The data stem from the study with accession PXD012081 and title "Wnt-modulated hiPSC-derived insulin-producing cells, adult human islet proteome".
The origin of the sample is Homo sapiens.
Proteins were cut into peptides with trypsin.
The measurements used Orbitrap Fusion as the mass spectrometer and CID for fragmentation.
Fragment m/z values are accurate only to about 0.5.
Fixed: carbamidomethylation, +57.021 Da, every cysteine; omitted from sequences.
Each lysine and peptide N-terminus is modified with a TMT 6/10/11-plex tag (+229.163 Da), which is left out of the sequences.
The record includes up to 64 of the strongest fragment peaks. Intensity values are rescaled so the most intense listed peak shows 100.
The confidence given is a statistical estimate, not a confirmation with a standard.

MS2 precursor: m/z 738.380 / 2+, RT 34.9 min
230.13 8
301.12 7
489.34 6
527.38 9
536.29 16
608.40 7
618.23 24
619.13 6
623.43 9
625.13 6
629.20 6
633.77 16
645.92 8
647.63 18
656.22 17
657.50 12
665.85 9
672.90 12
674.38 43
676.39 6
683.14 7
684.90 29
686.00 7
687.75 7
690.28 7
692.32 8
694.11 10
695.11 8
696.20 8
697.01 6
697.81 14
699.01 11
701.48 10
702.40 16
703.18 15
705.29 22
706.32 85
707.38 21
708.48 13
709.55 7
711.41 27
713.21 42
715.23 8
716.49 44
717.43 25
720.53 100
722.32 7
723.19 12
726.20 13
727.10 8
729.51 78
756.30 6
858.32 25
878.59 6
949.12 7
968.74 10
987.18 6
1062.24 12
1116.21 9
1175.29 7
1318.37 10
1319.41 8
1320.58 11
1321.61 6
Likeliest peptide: AIIESDQ[+0.9840]EQGR [confident]
Modified residues: deamidation on Q7
Elemental formula: C58[13C]4H103N16[15N]O24
Explained intensity: 21%
Bond coverage: 7 of 10
Protein match: Secernin-1 (SCRN1, Q12765)
Location: 356-366
Organism: Homo sapiens
Precursor neutral mass: 1474.745 Da
Stretches of unproven order: S5-D6, Q9-R11
Interpreted peaks:
m/z 301.12: b1
m/z 489.34: y4
m/z 527.38: b3
m/z 618.23: y5
m/z 619.13: y5 13C
m/z 656.22: b4
m/z 715.23: y6-H2O
m/z 729.51: precursor-H2O^2+
m/z 858.32: b6
m/z 949.12: y8
m/z 1062.24: y9
m/z 1116.21: b8
m/z 1175.29: y10